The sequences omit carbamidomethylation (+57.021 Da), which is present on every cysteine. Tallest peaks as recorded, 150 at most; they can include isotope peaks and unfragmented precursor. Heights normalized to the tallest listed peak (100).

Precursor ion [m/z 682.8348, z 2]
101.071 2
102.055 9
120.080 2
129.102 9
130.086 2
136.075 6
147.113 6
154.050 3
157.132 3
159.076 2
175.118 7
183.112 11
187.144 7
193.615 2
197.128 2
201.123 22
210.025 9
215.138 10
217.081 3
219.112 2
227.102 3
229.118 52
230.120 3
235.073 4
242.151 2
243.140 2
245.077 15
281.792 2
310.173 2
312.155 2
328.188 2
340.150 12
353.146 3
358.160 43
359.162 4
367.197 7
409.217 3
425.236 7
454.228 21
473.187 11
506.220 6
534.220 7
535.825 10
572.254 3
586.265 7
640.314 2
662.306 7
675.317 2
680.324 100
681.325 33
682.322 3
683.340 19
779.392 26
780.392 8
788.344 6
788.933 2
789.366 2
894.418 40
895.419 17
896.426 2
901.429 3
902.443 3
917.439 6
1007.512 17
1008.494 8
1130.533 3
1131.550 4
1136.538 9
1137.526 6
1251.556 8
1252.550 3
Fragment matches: 147.113 y1 | 310.173 y2 | 367.197 y3 | 454.228 y4 | 680.324 y6 | 779.392 y7 | 894.418 y8 | 1136.538 y10 | 229.118 b2 | 358.160 b3 | 586.265 b5 | 129.102 y1-H2O | 130.086 y1-NH3 | 662.306 y6-H2O | 340.150 b3-H2O | 201.123 a2 | 197.128 int VP | 217.081 int ES | 227.102 int PE | 245.077 int DE | 312.155 int DVP | 328.188 int LDV | 425.236 int LDVP | 473.187 int DELD | 534.220 int PESGY | 102.055 immonium E | 136.075 immonium Y | 230.120 b2 isotope | 359.162 b3 isotope | 681.325 y6 isotope | 682.322 y6 2nd isotope | 780.392 y7 isotope | 895.419 y8 isotope | 896.426 y8 2nd isotope
Call: LDELDVPESGYK
Confidence: 99%
Modifications: none
Elemental formula: C60H93N13O23
Calculated monoisotopic mass: 1363.6507 Da
Explained intensity: 73%
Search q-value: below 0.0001
Source protein: TNT domain-containing protein (RAM_04180, A0A9R0U693)

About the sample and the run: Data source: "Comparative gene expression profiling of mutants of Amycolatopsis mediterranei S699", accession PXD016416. Sample species: Amycolatopsis mediterranei S699. Cells lysed in SDS/DTT buffer with heat-freeze cycles and bead beating, acetone/TCA precipitation, trypsin digestion (in-solution or in-gel), nanoLC C18 reversed-phase with data-dependent MS/MS on an Orbitrap. Digestion was done with trypsin. For these measurements the instrument was Q Exactive.